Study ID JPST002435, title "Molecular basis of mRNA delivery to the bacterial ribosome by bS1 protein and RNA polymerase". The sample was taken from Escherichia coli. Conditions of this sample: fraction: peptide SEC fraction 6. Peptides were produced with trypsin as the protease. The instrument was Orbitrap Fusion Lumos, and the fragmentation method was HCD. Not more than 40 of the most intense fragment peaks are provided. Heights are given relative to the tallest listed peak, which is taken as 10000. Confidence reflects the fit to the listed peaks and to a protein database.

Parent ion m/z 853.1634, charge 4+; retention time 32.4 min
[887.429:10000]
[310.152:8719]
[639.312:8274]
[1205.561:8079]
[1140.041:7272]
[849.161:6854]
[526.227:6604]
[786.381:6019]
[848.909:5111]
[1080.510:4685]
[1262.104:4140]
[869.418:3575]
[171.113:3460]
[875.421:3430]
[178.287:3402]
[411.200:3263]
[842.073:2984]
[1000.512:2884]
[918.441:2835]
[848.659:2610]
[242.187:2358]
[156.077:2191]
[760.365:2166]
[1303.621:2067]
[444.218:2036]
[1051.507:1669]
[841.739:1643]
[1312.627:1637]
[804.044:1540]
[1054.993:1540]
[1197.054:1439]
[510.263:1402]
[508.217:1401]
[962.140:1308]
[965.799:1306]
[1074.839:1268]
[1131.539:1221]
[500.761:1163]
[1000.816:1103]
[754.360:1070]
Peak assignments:
- y(1), 156.077
- y(3), 310.152
- y(4), 411.200
- y(5), 526.227
- y(6), 639.312
- y(7), 786.381
- y(8), 887.429
- y(8)²⁺, 444.218
- y(9), 1000.512
- y(9)²⁺, 500.761
- y(27)³⁺, 965.799
- y(30)³⁺, 1051.507
- y(31)³⁺, 1080.510
- b(2), 171.113
- b(23)²⁺, 1140.041
- b(23)³⁺, 760.365
- b(24)²⁺, 1205.561
- b(24)³⁺, 804.044
- b(25)²⁺, 1262.104
- b(25)³⁺, 841.739
- b(26)²⁺, 1312.627
- b(26)³⁺, 875.421
- b(28)³⁺, 962.140
- y(5)-H2O, 508.217
- y(8)-H2O, 869.418
- b(24)-NH3²⁺, 1197.054
- b(26)-H2O²⁺, 1303.621
- parent-H2O⁴⁺, 848.659
- parent-NH3⁴⁺, 848.909
- b(25)³⁺ isotope, 842.073
- parent-NH3⁴⁺ isotope, 849.161
Ranked matches:
1) VASGEAGGITQHIGAYHVETENGMITFLDTPGH 0.90
Modified residues: none
Chemical formula: C148H225N41O50S
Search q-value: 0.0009
Protein: Translation initiation factor IF-2 (infB, P0A706)
Location: 416-448
Protein's organism: Escherichia coli
Neutral mass: 3408.624 Da
Peptide ends: one end was not made by the enzyme
Order not fixed by the main ion series: V1-A2, G4-A6, G7-G23, P31-G32